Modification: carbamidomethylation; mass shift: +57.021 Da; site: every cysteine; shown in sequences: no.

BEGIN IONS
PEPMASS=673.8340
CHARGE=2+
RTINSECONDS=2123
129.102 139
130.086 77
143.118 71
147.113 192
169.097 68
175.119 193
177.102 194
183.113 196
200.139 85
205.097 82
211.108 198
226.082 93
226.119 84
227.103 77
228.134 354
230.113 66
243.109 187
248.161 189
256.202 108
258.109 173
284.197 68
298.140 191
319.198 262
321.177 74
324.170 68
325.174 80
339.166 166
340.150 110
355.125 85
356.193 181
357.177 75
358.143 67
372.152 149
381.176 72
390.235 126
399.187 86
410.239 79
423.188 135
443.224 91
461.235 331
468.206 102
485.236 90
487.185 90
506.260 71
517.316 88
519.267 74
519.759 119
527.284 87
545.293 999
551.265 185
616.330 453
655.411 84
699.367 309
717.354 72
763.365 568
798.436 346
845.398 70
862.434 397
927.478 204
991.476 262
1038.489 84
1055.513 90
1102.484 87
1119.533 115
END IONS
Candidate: LNQEVM[Oxidation]APEATK 99%
Elemental formula: C56H95N15O21S | Precursor mass error: -1.0 ppm | Explained intensity: 68% | Cleavages seen: 9 of 11 | Protein match: Cholesterol side-chain cleavage enzyme, mitochondrial (CYP11A1, P05108) | Observed mass: 1345.653 Da
Peak annotations: y5+ 545.293, y7+ 763.365, y6+ 616.330, y8+ 862.434, b2+ 228.134, y8-CH4SO+ 798.436, y7-CH4SO+ 699.367, y3+ 319.198, y9+ 991.476, y9-CH4SO+ 927.478, b2-NH3+ 211.108, y1+ 147.113, int. APE 298.140, y2+ 248.161, int. NQ 243.109, y10-H2O++ 551.265, b3+ 356.193, int. QE 258.109, b3-NH3+ 339.166, int. NQE 372.152, y1-H2O+ 129.102, y10+ 1119.533, b4-NH3+ 468.206, b4+ 485.236, y5-H2O+ 527.284, int. PEAT 399.187, a2+ 200.139, int. PE 227.103, y1-NH3+ 130.086, int. QEV 357.177, int. AP 169.097, int. QE-CO 230.113

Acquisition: Species: Homo sapiens. Recorded for this sample: clinical group: histologically normal; time: fetal; material: placenta; extract: basic reversed-phase peptide fractionation; method: basic reversed-phase fractionation, LTQ Orbitrap Elite; fraction: 23. Fragmentation mode: HCD.